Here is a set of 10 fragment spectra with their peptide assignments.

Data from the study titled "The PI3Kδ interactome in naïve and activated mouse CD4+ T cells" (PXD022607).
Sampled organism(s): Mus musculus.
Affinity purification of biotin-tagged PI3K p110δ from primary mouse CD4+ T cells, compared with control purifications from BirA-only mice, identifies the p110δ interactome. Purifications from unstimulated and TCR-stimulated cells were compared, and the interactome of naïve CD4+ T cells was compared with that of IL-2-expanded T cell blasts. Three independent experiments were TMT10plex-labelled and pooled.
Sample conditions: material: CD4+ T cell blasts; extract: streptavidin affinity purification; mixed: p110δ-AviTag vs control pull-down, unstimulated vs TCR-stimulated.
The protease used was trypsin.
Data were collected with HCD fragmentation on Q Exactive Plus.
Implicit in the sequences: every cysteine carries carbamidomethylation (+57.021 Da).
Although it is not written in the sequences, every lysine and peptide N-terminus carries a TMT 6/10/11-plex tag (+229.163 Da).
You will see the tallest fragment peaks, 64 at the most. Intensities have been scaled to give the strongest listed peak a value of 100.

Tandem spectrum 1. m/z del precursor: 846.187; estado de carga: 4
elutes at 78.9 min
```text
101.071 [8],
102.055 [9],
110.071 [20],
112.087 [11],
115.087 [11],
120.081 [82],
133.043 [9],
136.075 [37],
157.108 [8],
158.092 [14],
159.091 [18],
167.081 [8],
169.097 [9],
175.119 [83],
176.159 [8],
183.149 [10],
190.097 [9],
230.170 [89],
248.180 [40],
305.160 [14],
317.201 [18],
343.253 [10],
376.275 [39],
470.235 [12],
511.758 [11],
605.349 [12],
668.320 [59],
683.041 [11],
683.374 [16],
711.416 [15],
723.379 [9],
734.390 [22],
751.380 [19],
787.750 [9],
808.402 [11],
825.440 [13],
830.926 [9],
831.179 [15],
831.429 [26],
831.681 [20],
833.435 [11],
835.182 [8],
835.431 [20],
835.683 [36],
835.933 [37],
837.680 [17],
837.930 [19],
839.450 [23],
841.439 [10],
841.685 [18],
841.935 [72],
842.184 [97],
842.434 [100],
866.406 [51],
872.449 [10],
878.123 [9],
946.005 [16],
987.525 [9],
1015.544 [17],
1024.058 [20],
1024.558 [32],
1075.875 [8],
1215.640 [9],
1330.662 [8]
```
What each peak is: {"102.055": "imm(E)", "112.087": "imm(R-NH3)", "120.081": "imm(F)", "136.075": "imm(Y)", "157.108": "y1-H2O", "158.092": "y1-NH3", "175.119": "y1", "230.170": "tag ion", "305.160": "y2-NH3", "317.201": "b1", "470.235": "int DRPT", "511.758": "b7 2+", "668.320": "b10 2+", "683.041": "y16 3+", "683.374": "y16 3+ isotope", "711.416": "y5", "751.380": "b5", "839.450": "y20 3+", "841.685": "precursor-H2O 4+", "841.935": "precursor-NH3 4+", "842.184": "precursor-NH3 4+ isotope", "842.434": "b13-H2O 2+", "866.406": "b6", "946.005": "y15 2+", "987.525": "y7", "1015.544": "y16-NH3 2+", "1024.058": "y16 2+", "1024.558": "y16 2+ isotope", "1215.640": "y9", "1330.662": "y10"}
Top candidate: SFGTEDRPTDRPIPPRDEVFEYIIFR [very likely, 90%]
Measured neutral mass: 3380.719 Da

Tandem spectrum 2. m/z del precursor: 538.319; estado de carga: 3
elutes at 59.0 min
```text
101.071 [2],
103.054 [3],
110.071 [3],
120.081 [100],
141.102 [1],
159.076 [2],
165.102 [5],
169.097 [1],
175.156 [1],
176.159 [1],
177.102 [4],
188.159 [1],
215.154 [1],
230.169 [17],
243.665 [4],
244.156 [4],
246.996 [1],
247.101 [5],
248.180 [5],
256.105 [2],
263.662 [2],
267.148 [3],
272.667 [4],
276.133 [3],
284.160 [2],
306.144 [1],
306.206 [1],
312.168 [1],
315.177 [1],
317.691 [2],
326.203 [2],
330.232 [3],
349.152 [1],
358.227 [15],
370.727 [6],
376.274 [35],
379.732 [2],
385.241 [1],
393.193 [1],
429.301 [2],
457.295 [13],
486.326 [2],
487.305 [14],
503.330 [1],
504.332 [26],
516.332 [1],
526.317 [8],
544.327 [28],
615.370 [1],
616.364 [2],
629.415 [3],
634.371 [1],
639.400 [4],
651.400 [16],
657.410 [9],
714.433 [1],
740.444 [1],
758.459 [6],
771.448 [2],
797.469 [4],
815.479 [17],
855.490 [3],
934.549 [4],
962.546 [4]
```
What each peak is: {"101.071": "imm(Q)", "120.081": "imm(F)", "159.076": "int TG", "230.169": "tag ion", "244.156": "y2-NH3 2+", "276.133": "int FQ", "306.144": "int TGF", "317.691": "y3-NH3 2+", "326.203": "y3 2+", "330.232": "a1", "358.227": "b1", "376.274": "y1", "429.301": "a2", "457.295": "b2", "487.305": "y2-NH3", "504.332": "y2", "516.332": "a3", "526.317": "b3-H2O", "544.327": "b3", "629.415": "a4", "634.371": "y3-NH3", "639.400": "b4-H2O", "651.400": "y3", "657.410": "b4", "740.444": "b5-H2O", "758.459": "b5", "797.469": "b6-H2O", "815.479": "b6", "855.490": "y5", "934.549": "a7", "962.546": "b7"}
Top candidate: QVSITGFFQK [near certain, 99%]
Measured neutral mass: 1611.935 Da

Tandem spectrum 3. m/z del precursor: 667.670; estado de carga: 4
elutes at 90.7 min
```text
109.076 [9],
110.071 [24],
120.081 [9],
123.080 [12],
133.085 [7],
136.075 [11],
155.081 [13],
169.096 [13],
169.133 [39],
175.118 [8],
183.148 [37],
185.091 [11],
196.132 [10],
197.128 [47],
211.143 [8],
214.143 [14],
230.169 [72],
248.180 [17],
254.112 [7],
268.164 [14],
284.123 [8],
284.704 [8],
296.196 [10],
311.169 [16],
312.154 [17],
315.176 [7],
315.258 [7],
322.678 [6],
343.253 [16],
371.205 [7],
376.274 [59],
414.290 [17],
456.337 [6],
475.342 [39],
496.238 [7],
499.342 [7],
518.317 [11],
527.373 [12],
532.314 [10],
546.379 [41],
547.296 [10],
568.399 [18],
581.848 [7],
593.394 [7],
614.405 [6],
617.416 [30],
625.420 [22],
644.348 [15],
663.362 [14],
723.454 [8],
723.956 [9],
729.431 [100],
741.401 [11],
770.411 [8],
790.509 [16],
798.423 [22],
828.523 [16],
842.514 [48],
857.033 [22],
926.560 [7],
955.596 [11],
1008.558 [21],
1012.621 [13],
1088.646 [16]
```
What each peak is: {"155.081": "int GP", "183.148": "int PL-CO", "185.091": "int PS", "211.143": "int PL", "230.169": "tag ion", "268.164": "int LGP", "315.258": "a1", "343.253": "b1", "376.274": "y1", "414.290": "b2", "475.342": "y2", "527.373": "b3", "546.379": "y3", "568.399": "int PLK", "614.405": "b4", "617.416": "y4", "625.420": "int GPLK", "723.454": "y10 2+", "723.956": "y10 2+ isotope", "729.431": "b5", "790.509": "b11 2+", "828.523": "y12 2+", "842.514": "b6", "857.033": "y13 2+", "955.596": "b7", "1012.621": "b8", "1088.646": "y9"}
Top candidate: LALSDLLGPLKPSSSLAAVK [near certain, 99%]
Measured neutral mass: 2666.651 Da

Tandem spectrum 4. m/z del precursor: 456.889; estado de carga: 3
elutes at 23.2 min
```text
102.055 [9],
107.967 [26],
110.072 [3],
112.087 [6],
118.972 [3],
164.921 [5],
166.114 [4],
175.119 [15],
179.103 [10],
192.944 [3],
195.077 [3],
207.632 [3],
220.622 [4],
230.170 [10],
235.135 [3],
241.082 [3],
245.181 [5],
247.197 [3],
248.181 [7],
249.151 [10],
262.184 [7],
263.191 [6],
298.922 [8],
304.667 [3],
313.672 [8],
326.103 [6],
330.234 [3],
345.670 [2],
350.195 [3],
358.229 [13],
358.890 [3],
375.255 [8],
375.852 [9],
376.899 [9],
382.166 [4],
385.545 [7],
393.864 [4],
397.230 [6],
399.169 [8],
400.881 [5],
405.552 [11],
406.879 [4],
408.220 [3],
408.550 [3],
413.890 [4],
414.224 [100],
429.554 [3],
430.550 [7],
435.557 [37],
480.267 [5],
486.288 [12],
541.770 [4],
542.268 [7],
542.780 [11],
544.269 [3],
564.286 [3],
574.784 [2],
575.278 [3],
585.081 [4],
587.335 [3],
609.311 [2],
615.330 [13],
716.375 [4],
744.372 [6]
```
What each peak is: {"102.055": "imm(E)", "112.087": "imm(R-NH3)", "166.114": "y2 2+", "175.119": "y1", "230.170": "tag ion", "330.234": "a1", "358.229": "b1", "435.557": "precursor-CH4SO 3+", "486.288": "b2", "587.335": "a3", "615.330": "b3", "716.375": "a4", "744.372": "b4"}
Top candidate: QQEEM[Oxidation]M[Oxidation]RR [very likely, 90%]
Measured neutral mass: 1367.645 Da

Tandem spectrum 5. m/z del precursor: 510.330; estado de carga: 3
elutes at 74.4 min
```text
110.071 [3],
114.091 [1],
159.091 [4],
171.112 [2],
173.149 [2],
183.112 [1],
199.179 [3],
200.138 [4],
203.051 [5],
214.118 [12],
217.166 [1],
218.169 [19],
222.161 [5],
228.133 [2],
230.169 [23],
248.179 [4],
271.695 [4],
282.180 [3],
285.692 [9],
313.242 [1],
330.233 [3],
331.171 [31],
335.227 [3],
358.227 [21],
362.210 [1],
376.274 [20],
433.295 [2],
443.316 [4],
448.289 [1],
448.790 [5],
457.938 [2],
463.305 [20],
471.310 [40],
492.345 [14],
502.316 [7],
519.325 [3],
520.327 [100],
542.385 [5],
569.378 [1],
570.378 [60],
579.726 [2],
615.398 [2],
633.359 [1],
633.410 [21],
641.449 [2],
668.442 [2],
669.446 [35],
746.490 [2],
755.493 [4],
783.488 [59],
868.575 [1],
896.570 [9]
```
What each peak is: {"171.112": "int LG", "200.138": "int NL-CO", "214.118": "int VN", "228.133": "int NL", "230.169": "tag ion", "330.233": "a1", "358.227": "b1", "376.274": "y1", "443.316": "a2", "463.305": "y2", "471.310": "b2", "502.316": "y3-H2O", "520.327": "y3", "542.385": "a3", "570.378": "b3", "615.398": "y4-H2O", "633.410": "y4", "641.449": "a4", "669.446": "b4", "746.490": "y5", "755.493": "a5", "783.488": "b5", "868.575": "a6", "896.570": "b6"}
Top candidate: QIVVNLLGSK [near certain, 99%]
Measured neutral mass: 1527.968 Da

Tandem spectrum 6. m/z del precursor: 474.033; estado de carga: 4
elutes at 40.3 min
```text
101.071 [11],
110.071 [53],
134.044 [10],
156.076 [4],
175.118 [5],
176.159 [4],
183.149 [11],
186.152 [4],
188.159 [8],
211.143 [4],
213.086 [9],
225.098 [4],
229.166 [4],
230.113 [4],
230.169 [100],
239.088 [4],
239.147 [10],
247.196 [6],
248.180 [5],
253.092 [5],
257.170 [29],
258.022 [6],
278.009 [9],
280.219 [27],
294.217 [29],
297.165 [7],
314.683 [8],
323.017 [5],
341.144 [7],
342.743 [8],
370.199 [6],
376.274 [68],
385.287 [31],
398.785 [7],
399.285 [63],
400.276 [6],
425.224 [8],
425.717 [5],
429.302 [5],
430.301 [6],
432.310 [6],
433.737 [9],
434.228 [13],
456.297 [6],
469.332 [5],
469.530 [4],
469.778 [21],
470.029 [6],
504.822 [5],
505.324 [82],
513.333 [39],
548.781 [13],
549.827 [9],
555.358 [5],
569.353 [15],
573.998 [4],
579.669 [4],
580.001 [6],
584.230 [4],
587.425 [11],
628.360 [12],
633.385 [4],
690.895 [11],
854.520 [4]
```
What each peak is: {"101.071": "imm(Q)", "110.071": "imm(H)", "183.149": "int PL-CO", "211.143": "int PL", "213.086": "int PD", "225.098": "int DH-CO", "230.169": "tag ion", "253.092": "int DH", "257.170": "y2 2+", "294.217": "b1 2+", "314.683": "y3 2+", "341.144": "int PDQ", "342.743": "b2 2+", "370.199": "y4-NH3 2+", "376.274": "y1", "399.285": "b3 2+", "433.737": "y5-H2O 2+", "434.228": "y5-NH3 2+", "469.530": "precursor-H2O 4+", "469.778": "precursor-NH3 4+", "470.029": "precursor-NH3 4+ isotope", "505.324": "b5 2+", "513.333": "y2", "548.781": "y7 2+", "569.353": "b6 2+", "584.230": "int PDQQD", "587.425": "b1", "628.360": "y3", "633.385": "b7 2+", "690.895": "b8 2+"}
Top candidate: KPLPDQQDHK [near certain, 99%]
Measured neutral mass: 1892.103 Da

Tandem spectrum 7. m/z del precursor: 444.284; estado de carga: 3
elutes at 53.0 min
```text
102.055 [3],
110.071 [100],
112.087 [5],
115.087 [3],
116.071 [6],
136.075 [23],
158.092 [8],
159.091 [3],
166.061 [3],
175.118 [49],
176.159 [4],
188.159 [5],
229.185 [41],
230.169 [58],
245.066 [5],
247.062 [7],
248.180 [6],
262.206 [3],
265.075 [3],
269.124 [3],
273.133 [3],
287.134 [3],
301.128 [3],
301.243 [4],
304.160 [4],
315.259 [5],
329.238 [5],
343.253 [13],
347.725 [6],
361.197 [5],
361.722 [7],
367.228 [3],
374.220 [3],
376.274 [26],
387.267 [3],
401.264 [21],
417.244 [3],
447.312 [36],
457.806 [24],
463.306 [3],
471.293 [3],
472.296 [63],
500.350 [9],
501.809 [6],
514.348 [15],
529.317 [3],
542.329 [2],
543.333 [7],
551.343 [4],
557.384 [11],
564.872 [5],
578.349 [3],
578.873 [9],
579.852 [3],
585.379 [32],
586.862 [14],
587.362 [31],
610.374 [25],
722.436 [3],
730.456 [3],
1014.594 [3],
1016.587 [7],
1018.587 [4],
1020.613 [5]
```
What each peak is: {"102.055": "imm(E)", "112.087": "imm(R-NH3)", "158.092": "y1-NH3", "175.118": "y1", "230.169": "tag ion", "287.134": "y2-NH3", "301.243": "a1", "304.160": "y2", "329.238": "b1", "401.264": "b3 2+", "417.244": "y3", "457.806": "b4 2+", "501.809": "y6 2+", "514.348": "b5 2+", "578.873": "b6 2+"}
Top candidate: VDKLIER [very likely, 95%]
Measured neutral mass: 1329.830 Da

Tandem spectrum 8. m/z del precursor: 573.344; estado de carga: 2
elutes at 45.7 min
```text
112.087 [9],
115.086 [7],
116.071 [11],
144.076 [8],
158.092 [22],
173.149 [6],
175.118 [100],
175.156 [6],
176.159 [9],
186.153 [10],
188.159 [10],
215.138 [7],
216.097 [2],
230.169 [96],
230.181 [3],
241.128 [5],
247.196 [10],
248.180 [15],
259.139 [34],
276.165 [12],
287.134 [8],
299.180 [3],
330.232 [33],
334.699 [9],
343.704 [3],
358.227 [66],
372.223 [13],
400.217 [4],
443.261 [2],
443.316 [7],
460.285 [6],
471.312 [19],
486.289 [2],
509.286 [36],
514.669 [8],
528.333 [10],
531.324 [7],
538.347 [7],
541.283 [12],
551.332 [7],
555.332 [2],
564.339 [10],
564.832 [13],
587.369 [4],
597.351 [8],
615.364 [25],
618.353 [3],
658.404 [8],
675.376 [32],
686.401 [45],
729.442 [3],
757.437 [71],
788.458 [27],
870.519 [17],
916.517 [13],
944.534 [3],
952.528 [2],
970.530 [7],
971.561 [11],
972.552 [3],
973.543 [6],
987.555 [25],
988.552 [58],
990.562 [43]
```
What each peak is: {"112.087": "imm(R-NH3)", "158.092": "y1-NH3", "175.118": "y1", "215.138": "int LT", "216.097": "int GSA", "230.169": "tag ion", "259.139": "y2-NH3", "276.165": "y2", "287.134": "int GSAA", "330.232": "a1", "358.227": "b1", "372.223": "y3-NH3", "443.261": "y4-NH3", "443.316": "a2", "460.285": "y4", "471.312": "b2", "528.333": "b3", "531.324": "y5", "564.339": "precursor-H2O 2+", "564.832": "precursor-NH3 2+", "587.369": "a4", "597.351": "b4-H2O", "615.364": "b4", "618.353": "y6", "658.404": "a5", "675.376": "y7", "686.401": "b5", "729.442": "a6", "757.437": "b6", "788.458": "y8", "870.519": "b7", "971.561": "b8"}
Top candidate: QLGSAALTR [near certain, 99%]
Measured neutral mass: 1144.673 Da

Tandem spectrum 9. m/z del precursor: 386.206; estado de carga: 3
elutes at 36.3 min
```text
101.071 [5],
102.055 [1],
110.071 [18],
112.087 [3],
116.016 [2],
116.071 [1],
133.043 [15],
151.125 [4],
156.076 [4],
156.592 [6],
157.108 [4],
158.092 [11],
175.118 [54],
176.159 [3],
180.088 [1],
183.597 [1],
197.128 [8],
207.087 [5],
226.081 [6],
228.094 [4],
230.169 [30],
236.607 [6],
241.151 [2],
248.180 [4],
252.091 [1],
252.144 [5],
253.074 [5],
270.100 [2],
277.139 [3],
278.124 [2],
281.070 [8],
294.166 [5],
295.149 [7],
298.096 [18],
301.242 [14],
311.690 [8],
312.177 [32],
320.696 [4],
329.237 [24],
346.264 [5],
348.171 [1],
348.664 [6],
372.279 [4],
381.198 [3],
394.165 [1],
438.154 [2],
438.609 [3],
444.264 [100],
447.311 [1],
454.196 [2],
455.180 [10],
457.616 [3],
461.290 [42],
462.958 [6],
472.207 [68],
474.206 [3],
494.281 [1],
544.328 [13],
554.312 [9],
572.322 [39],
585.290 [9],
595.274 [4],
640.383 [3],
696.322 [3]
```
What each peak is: {"101.071": "imm(Q)", "110.071": "imm(H)", "112.087": "imm(R-NH3)", "133.043": "imm(C(cam))", "156.592": "y2 2+", "157.108": "y1-H2O", "158.092": "y1-NH3", "175.118": "y1", "228.094": "y3-NH3 2+", "230.169": "tag ion", "236.607": "y3 2+", "270.100": "int CH-CO", "294.166": "y2-H2O", "295.149": "y2-NH3", "298.096": "int CH", "301.242": "a1", "312.177": "y2", "329.237": "b1", "348.664": "y5-NH3 2+", "444.264": "b2", "454.196": "y3-H2O", "455.180": "y3-NH3", "472.207": "y3", "544.328": "a3", "554.312": "b3-H2O", "572.322": "b3", "585.290": "y4", "696.322": "y5-NH3"}
Top candidate: VDQICHR [near certain, 99%]
Measured neutral mass: 1155.596 Da

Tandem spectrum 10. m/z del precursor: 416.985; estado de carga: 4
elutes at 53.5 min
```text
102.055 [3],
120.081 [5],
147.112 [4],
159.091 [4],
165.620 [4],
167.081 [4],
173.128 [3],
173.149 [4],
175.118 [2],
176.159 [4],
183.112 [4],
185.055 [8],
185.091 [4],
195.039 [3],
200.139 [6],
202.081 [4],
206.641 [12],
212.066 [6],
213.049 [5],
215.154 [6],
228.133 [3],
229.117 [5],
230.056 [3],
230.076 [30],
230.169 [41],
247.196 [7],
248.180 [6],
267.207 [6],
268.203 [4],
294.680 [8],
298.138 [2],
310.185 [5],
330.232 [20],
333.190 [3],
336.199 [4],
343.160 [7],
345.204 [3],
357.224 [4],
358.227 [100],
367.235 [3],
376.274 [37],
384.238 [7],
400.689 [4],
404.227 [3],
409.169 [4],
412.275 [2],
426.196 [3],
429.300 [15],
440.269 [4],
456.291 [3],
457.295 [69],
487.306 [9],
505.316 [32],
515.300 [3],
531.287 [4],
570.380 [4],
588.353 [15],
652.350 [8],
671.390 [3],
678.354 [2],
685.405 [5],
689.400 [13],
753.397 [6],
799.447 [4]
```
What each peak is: {"102.055": "imm(E)", "200.139": "int NL-CO", "202.081": "int DN-CO", "228.133": "int NL", "229.117": "int LD", "230.076": "int DN", "230.169": "tag ion", "330.232": "a1", "343.160": "int LDN", "358.227": "b1", "376.274": "y1", "429.300": "a2", "440.269": "b2-NH3", "457.295": "b2", "487.306": "y2-H2O", "505.316": "y2", "570.380": "b3", "588.353": "y3-CH4SO", "652.350": "y3", "685.405": "b4", "689.400": "y4-CH4SO", "753.397": "y4", "799.447": "b5"}
Top candidate: QVLDNLTM[Oxidation]EK [near certain, 99%]
Measured neutral mass: 1663.911 Da